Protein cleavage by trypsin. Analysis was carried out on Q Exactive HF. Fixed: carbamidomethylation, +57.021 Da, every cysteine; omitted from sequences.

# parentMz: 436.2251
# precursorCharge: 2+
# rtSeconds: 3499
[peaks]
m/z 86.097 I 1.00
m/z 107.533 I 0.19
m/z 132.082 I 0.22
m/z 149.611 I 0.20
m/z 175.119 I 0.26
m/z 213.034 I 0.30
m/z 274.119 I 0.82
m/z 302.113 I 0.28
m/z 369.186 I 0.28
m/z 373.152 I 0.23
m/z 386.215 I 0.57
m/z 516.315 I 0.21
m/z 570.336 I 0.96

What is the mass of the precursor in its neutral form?
M = (m/z − 1.00728) × 2 = 870.436 Da.

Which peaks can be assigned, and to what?
m/z 86.097: immonium L/I
m/z 570.336: y5
m/z 274.119: a2
m/z 386.215: y3
m/z 369.186: y3-NH3
m/z 302.113: b2
m/z 175.119: y1
m/z 373.152: b3

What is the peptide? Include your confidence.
{"DWAIPNR": 0.98}

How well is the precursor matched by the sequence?
Calculation gives m/z 436.2247, hence an error of +1.0 ppm.

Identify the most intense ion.
m/z 86.097 is identified as immonium L/I, representing the immonium ion of leucine or isoleucine.

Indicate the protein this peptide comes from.
Nucleotidyltransferase (NMQ05_03180, A0ACD4B7N9, Microbacterium maritypicum), residues 141 to 147.

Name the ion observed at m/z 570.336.
The signal at m/z 570.336 corresponds to y5, namely the last 5 residues (AIPNR), charge 1+.